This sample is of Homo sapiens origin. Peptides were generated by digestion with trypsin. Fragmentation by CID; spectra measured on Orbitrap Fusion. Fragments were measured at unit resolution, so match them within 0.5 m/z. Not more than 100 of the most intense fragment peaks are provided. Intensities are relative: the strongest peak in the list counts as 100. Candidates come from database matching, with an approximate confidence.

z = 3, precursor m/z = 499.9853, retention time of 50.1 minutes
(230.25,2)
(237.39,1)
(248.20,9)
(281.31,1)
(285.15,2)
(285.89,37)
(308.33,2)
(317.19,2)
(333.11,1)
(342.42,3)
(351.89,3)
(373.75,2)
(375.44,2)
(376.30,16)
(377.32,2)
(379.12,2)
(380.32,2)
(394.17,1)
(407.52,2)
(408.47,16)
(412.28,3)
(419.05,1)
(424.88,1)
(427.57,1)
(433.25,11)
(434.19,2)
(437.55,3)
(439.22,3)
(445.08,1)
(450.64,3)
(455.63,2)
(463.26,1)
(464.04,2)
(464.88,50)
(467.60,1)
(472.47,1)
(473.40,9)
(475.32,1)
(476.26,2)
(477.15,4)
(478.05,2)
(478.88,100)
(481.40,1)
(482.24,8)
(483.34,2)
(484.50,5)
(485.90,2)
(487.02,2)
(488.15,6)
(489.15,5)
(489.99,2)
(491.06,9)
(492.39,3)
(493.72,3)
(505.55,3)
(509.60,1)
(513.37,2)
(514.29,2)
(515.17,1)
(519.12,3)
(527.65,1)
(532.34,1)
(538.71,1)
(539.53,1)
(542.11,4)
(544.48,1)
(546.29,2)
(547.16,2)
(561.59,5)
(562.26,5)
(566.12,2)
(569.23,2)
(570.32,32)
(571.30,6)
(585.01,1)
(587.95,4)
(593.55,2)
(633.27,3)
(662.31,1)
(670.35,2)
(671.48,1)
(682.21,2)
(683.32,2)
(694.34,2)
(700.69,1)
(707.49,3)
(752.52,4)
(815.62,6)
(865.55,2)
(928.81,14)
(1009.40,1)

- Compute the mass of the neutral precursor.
  1496.934 Da, from (m/z − 1.00728) × 3.

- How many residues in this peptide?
  It has 10 residues.

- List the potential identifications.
  (+229.16)-TGTVGK(+42.01)LPPK(+229.16)
How sure: 0.99

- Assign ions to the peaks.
  376.30 [y1+]; 377.32 [y1+ iso1]; 408.47 [b6++]; 464.88 [b7++]; 473.40 [y2+]; 505.55 [y7++]; 570.32 [y3+]; 571.30 [y3+ iso1]; 815.62 [b6+]; 928.81 [b7+]

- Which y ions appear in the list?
  y1, y2, y3 and y7.

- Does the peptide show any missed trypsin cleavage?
  Zero.

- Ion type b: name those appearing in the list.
  b6 and b7.